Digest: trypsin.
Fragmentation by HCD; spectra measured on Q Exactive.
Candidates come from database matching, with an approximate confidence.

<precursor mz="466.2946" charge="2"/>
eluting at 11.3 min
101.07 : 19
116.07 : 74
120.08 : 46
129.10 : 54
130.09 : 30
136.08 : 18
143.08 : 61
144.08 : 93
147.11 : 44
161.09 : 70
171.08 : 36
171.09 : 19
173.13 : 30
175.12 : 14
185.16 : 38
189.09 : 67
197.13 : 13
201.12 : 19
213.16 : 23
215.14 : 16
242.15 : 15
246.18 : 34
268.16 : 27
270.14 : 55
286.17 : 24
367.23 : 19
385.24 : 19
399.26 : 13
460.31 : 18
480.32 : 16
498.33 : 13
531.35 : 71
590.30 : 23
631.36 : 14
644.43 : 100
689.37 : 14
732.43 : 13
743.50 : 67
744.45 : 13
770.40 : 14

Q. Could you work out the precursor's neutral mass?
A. Evaluating 2 × (m/z − 1.00728) gives 930.575 Da.

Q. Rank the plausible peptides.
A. {"STVLATIVK": 0.99}

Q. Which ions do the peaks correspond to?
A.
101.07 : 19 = n/a
116.07 : 74 = n/a
120.08 : 46 = n/a
129.10 : 54 = y1-H2O
130.09 : 30 = y1-NH3
136.08 : 18 = n/a
143.08 : 61 = n/a
144.08 : 93 = n/a
147.11 : 44 = y1
161.09 : 70 = a2
171.08 : 36 = b2-H2O
171.09 : 19 = n/a
173.13 : 30 = internal TV-CO
175.12 : 14 = n/a
185.16 : 38 = internal VL-CO
189.09 : 67 = b2
197.13 : 13 = internal TI-H2O
201.12 : 19 = internal TV
213.16 : 23 = internal VL
215.14 : 16 = internal TI
242.15 : 15 = n/a
246.18 : 34 = y2
268.16 : 27 = internal LAT-H2O
270.14 : 55 = b3-H2O
286.17 : 24 = internal LAT
367.23 : 19 = n/a
385.24 : 19 = internal TVLA
399.26 : 13 = internal LATI
460.31 : 18 = y4
480.32 : 16 = n/a
498.33 : 13 = n/a
531.35 : 71 = y5
590.30 : 23 = n/a
631.36 : 14 = n/a
644.43 : 100 = y6
689.37 : 14 = n/a
732.43 : 13 = n/a
743.50 : 67 = y7
744.45 : 13 = n/a
770.40 : 14 = n/a

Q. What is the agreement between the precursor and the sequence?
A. Using the theoretical m/z of 466.2948, one obtains an error of -0.4 ppm.

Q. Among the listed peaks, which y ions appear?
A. y1, y2, y4, y5, y6 and y7.

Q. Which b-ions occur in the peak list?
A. b2.